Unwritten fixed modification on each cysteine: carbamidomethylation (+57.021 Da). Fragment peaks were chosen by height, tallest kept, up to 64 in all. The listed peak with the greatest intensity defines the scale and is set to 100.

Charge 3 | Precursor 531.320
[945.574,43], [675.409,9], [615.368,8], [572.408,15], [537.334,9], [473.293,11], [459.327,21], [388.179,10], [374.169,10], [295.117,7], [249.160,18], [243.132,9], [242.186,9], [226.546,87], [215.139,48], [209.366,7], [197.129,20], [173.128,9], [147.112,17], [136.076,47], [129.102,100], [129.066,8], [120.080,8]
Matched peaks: {"147.112": "y1 +K", "459.327": "y4 +AIK", "572.408": "y5 +I", "945.574": "y8 +PFE", "473.293": "y8 2+", "537.334": "y9 2+ +K", "675.409": "y11 2+ +YL", "243.132": "b2 +EI", "129.102": "y1-H2O", "215.139": "a2", "242.186": "int. LK", "374.169": "int. PFE", "120.080": "imm F", "136.076": "imm Y"}
Interpretation: EIYLKPFEIAIKK
Estimated confidence: 0.99
Mods: none
Matched intensity: 67%
Observed mass: 1590.938 Da
Residues the ladder does not order: E1-I2, Y3-L4, P6-E8, A10-K12

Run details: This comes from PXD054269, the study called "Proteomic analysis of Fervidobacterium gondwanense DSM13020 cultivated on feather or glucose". Species: Fervidobacterium gondwanense DSM 13020. Sample details: strain: DSM 13020; genome: CP126501. Digested with trypsin. Instrument of acquisition: Orbitrap Exploris 480.